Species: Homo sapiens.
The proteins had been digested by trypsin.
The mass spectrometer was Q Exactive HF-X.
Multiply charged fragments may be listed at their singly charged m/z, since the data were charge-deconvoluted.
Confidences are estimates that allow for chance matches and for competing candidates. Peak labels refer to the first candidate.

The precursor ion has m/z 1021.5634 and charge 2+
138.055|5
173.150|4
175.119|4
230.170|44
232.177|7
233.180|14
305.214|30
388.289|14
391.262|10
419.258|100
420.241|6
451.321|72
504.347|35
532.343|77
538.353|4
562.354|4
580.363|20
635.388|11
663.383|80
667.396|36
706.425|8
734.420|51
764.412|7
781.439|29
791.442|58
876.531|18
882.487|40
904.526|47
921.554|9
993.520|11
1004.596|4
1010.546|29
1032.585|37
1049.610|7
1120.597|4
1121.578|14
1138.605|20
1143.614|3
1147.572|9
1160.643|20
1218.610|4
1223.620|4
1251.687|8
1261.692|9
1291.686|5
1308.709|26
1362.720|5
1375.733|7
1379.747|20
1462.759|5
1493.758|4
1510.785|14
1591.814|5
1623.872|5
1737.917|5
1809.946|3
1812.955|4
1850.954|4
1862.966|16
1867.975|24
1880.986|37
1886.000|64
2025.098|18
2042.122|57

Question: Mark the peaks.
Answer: 451.321 -> y1, 580.363 -> y2, 667.396 -> y3, 781.439 -> y4, 882.487 -> y5, 1010.546 -> y6, 1138.605 -> y7, 1251.687 -> y8, 1308.709 -> y9, 1379.747 -> y10, 1510.785 -> y11, 1623.872 -> y12, 419.258 -> b1, 532.343 -> b2, 663.383 -> b3, 734.420 -> b4, 791.442 -> b5, 904.526 -> b6, 1032.585 -> b7, 1160.643 -> b8, 1261.692 -> b9, 1375.733 -> b10, 1462.759 -> b11, 1591.814 -> b12, 562.354 -> y2-H2O, 764.412 -> y4-NH3, 993.520 -> y6-NH3, 1120.597 -> y7-H2O, 1121.578 -> y7-NH3, 1291.686 -> y9-NH3, 1362.720 -> y10-NH3, 1493.758 -> y11-NH3, 1143.614 -> b8-NH3, 391.262 -> a1, 504.347 -> a2, 635.388 -> a3, 706.425 -> a4, 876.531 -> a6, 1004.596 -> a7, 2042.122 -> prec, 305.214 -> cleaved tag

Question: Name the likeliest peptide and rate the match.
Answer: [TMTpro]-NIMAGLQQTNSEK[TMTpro] (very high)

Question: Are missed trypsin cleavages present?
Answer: No.